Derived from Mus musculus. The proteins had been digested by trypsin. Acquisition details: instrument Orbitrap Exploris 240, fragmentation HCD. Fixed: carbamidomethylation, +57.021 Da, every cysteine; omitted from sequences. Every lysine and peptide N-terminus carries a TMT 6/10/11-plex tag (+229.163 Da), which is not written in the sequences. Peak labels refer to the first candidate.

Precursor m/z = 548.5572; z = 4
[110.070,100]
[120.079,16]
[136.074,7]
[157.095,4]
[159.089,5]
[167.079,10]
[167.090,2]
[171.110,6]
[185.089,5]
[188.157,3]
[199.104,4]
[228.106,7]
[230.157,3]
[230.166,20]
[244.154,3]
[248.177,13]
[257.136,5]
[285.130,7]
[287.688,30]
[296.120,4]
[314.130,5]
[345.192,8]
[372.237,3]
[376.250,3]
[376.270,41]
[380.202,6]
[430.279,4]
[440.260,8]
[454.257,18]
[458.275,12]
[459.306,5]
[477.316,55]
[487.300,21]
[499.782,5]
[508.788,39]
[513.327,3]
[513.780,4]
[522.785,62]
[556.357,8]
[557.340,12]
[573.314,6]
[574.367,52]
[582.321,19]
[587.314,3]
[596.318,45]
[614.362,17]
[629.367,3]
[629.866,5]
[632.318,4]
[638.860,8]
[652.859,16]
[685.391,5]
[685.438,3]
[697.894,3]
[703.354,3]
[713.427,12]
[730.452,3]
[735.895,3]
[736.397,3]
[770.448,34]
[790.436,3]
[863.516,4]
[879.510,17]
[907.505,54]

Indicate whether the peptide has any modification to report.
Nope.

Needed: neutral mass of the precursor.
M = (m/z − 1.00728) × 4 = 2190.200 Da.

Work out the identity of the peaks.
| m/z | ion |
|---|---|
| 110.070 | imm. H |
| 522.785 | b8²⁺ |
| 477.316 | y2 |
| 907.505 | b7 |
| 574.367 | y3 |
| 596.318 | b9²⁺ |
| 376.270 | y1 |
| 770.448 | b6 |
| 287.688 | y3²⁺ |
| 230.166 | cleaved tag |
| 454.257 | b7²⁺ |
| 614.362 | b4 |
| 879.510 | a7 |
| 652.859 | b10²⁺ |
| 120.079 | imm. F |
| 557.340 | b3 |
| 458.275 | b2 |
| 713.427 | b5 |
| 167.079 | PS-H2O internal |
| 440.260 | b2-H2O |
| 556.357 | y3-H2O |
| 345.192 | b1 |
| 285.130 | HF internal |
| 171.110 | PT-CO internal |
| 257.136 | HF-CO internal |
| 314.130 | PSE internal |
| 459.306 | y2-H2O |
| 185.089 | PS internal |
| 685.391 | y4-H2O |
| 157.095 | VG internal |
| 513.780 | b8-H2O²⁺ |
| 430.279 | a2 |
| 199.104 | PT internal |
| 296.120 | PSE-H2O internal |
| 230.157 | y2-H2O²⁺ |
| 587.314 | b9-H2O²⁺ |
| 790.436 | y5 |
| 736.397 | b12-H2O²⁺ iso1 |
| 735.895 | b12-H2O²⁺ |
| 685.438 | a5 |

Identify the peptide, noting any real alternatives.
{"DLVGVGHHFLPSEPTK": "almost certain, 99%"}

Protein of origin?
Polyhomeotic-like protein 2 (Phc2, Q9QWH1), residues 770 to 785.

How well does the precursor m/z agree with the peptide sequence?
Expected m/z 548.5623; deviation -9.4 ppm.